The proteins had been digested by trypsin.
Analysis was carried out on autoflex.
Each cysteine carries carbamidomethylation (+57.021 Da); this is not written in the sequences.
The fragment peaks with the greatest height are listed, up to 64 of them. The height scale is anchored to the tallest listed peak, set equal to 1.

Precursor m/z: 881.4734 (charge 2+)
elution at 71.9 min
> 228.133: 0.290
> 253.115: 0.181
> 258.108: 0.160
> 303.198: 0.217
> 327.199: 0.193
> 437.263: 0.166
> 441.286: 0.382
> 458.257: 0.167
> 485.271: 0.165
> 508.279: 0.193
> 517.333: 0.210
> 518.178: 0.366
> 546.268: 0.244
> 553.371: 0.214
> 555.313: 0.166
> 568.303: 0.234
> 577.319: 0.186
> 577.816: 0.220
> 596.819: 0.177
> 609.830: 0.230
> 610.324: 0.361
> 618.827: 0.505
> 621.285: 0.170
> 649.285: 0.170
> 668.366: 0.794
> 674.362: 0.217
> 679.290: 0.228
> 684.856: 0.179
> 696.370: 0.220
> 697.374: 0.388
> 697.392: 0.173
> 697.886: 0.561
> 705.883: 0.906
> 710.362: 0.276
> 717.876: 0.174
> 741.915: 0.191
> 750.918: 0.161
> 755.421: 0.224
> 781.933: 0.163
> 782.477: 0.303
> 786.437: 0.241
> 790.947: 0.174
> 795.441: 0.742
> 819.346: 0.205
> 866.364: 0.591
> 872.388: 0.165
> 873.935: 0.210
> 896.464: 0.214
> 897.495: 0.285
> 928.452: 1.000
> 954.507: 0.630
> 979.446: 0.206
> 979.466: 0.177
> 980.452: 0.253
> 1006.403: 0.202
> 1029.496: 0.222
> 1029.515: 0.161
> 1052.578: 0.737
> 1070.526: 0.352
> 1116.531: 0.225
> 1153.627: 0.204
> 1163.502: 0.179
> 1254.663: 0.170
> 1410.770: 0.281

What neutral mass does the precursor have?
Mass (neutral) 1760.932 Da, computed as (m/z − 1.00728) × 2.

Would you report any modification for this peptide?
The answer is no.

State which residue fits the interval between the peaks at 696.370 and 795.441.
The gap comes to 99.071. The residue that fits is valine (V), residue mass 99.068.

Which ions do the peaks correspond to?
- internal-GVA, 228.133
- y2, 253.115
- y5, 508.279
- b11-18^2, 568.303
- b11^2, 577.319
- b11^2 isotope, 577.816
- b12-18^2, 618.827
- b13-18^2, 668.366
- b6, 696.370
- b14-17^2, 697.374
- b14^2, 705.883
- y7, 710.362
- b15^2, 755.421
- b16-18^2, 781.933
- b16^2, 790.947
- b7, 795.441
- b10, 1052.578
- b11, 1153.627
- b12, 1254.663
- b14, 1410.770

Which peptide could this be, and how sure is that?
KGFSYLVTGVTTVGVAY (prob. 99%)

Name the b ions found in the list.
b6, b7, b10, b11, b12, b14, b15 and b16.

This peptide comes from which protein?
Putative cytochrome b-c1 complex subunit Rieske-like protein 1 (UQCRFS1P1, P0C7P4), residues 120 to 136 (other genes whose proteins hold it: 1).

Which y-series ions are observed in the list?
y2, y5 and y7.

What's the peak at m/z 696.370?
m/z 696.370 is labelled b6, which refers to the first 6 residues (KGFSYL), charge 1+.